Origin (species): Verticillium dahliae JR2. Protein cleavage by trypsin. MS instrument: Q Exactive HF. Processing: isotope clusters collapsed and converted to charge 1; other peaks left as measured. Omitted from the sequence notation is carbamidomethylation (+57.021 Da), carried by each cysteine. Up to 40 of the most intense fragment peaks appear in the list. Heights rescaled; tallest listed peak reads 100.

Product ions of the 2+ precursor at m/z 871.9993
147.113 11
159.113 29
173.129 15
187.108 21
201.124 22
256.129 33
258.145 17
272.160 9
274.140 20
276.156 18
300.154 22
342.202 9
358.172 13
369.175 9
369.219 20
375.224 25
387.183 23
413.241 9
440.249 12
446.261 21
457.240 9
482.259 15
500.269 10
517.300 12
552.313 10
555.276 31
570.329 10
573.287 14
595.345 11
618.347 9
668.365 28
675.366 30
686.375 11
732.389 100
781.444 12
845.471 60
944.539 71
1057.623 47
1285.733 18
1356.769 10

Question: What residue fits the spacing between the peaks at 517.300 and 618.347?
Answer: A difference of 101.047 is observed; it matches threonine (T), residue mass 101.048.

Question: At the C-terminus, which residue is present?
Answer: It is lysine (K).

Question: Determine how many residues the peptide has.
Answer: Its length is 18 residues.

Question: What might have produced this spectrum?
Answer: SVSLADLIVLGGTAAVEK, probability 99%

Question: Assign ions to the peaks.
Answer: 147.113 [y1], 159.113 [a2], 173.129 [SL-CO internal], 187.108 [b2], 201.124 [SL internal], 256.129 [b3-H2O], 258.145 [y2-H2O], 272.160 [SLA internal], 274.140 [b3], 276.156 [y2], 300.154 [LAD internal], 342.202 [DLI internal], 375.224 [y3], 413.241 [LADL internal], 440.249 [b5-H2O], 446.261 [y4], 500.269 [y5-NH3], 517.300 [y5], 555.276 [b6-H2O], 573.287 [b6], 618.347 [y6], 668.365 [b7-H2O], 675.366 [y7], 686.375 [b7], 732.389 [y8], 781.444 [b8-H2O], 845.471 [y9], 944.539 [y10], 1057.623 [y11], 1285.733 [y13], 1356.769 [y14]

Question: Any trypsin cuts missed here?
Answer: It has none.

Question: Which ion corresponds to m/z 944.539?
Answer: Peak m/z 944.539 -> y10: the last 10 residues (VLGGTAAVEK), charge 1+.